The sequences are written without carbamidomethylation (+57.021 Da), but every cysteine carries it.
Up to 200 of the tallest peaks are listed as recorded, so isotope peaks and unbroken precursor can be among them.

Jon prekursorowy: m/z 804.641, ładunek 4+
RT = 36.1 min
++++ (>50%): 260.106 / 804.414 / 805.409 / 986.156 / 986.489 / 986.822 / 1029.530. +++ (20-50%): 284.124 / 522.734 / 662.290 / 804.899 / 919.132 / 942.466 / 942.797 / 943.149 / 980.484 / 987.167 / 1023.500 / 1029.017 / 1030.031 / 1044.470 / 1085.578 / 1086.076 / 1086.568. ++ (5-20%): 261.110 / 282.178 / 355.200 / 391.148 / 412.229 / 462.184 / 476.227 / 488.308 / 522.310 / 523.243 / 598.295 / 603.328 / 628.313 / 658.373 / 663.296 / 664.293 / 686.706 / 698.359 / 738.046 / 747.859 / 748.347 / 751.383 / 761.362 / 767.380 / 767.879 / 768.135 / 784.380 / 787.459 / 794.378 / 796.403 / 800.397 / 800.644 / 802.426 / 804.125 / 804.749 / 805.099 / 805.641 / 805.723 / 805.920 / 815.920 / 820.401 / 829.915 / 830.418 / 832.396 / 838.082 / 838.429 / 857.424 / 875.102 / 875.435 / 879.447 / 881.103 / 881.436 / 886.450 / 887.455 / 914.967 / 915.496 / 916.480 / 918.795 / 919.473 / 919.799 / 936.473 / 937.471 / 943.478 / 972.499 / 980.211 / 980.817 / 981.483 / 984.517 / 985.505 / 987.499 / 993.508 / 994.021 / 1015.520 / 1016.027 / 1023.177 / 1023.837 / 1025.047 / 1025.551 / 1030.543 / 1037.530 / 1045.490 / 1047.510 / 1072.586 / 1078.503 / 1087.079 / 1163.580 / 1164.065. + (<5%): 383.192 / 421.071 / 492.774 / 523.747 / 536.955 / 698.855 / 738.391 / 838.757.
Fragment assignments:
  488.31 y4
  603.33 y5
  802.43 y7
  915.50 y8
  522.31 y9++
  751.38 y13++
  815.92 y14++
  1037.53 y19++
  1163.58 y21++
  838.08 y23+++
  881.10 y24+++
  918.80 y25+++
  942.47 y26+++
  986.16 y27+++
  260.11 b2
  391.15 b3
  462.18 b4
  1029.02 y19-NH3++
  784.38 b15-H2O++
  800.40 prec-NH3++++
  261.11 b2 isotope
  800.64 prec-NH3++++ isotope
  881.44 y24+++ isotope
  919.13 y25+++ isotope
  919.47 y25+++ 2nd isotope
  942.80 y26+++ isotope
  986.49 y27+++ isotope
  986.82 y27+++ 2nd isotope
Best hit: MQMALESVDHTAASIEEEAEKIQAN[+0.9840]ELVK - 85%; or anything else - 15%
Modifications: deamidation on N25 | Chemical formula: C135H223N35O51S2 | Matched intensity: 35% | Bonds covered: 14 of 28 | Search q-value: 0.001 | Order not shown by the fragments: M1-Q2, S7-V8, D9-H10, T11-I15, E17-E20, Q23-A24, E26-K29

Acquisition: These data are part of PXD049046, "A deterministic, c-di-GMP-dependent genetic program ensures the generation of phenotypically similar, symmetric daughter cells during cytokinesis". The sample is from Myxococcus xanthus. Recorded for this sample: material: cells; treatment: biotin 100 µM and cephalexin 35 µg/ml; time: 4 h; medium: 1% CTT liquid medium; extract: streptavidin enrichment of biotinylated proteins, on-bead tryptic digest. Digestion of the proteins employed trypsin. Fragmentation by HCD; spectra measured on Orbitrap Exploris 480.